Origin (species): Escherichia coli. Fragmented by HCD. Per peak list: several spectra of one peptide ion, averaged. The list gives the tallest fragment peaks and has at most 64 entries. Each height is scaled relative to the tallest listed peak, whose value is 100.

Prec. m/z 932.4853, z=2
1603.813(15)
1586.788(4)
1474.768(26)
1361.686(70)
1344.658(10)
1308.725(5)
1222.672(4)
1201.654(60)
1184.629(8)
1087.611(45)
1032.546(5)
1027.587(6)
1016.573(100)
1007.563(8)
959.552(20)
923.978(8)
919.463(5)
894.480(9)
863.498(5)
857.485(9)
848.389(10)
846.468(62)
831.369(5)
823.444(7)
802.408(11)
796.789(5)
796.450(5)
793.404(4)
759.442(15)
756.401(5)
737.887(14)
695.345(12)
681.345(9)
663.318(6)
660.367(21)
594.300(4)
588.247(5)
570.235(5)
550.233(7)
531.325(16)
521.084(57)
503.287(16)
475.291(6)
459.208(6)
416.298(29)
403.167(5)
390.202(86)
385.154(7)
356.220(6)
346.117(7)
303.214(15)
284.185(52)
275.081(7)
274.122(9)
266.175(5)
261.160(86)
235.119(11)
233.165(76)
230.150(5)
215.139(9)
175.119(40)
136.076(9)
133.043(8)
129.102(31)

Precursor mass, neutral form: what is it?
1862.956 Da, where the mass equals 2 times (m/z − 1.00728).

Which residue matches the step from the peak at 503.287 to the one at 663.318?
The residue matching the gap of 160.031 is cysteine (C) with carbamidomethylation, residue mass 160.031.

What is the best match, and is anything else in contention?
1) FLELC(cam)NAGLSVEDIKR (confidence 0.99)

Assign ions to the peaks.
1016.57 (y9), 390.20 (b3), 261.16 (b2), 233.17 (a2), 1361.69 (y12), 846.47 (y7), 1201.65 (y11), 1087.61 (y10), 175.12 (y1), 416.30 (y3), 1474.77 (y13), 660.37 (y5), 959.55 (y8), 503.29 (b4), 531.33 (y4), 759.44 (y6), 1603.81 (y14), 303.21 (y2), 737.89 (y13++), 802.41 (y14++), 1344.66 (y12-NH3), 681.35 (y12++), 274.12 (int. LC(cam)), 923.98 (p-NH3++), 133.04 (imm C(cam)), 1184.63 (y11-NH3), 385.15 (int. ELC(cam)-H2O), 346.12 (int. C(cam)NA), 275.08 (int. C(cam)N), 475.29 (a4), 356.22 (int. LEL), 663.32 (b5), 459.21 (int. LC(cam)NA), 831.37 (b7-NH3), 403.17 (int. ELC(cam)), 1586.79 (y14-NH3), 793.40 (y14-H2O++)

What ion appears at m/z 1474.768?
Peak at m/z 1474.768, assigned y13: the last 13 residues (LCNAGLSVEDIKR), charge 1+.

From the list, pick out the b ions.
b2, b3, b4 and b5.

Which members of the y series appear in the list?
y1, y2, y3, y4, y5, y6, y7, y8, y9, y10, y11, y12, y13 and y14.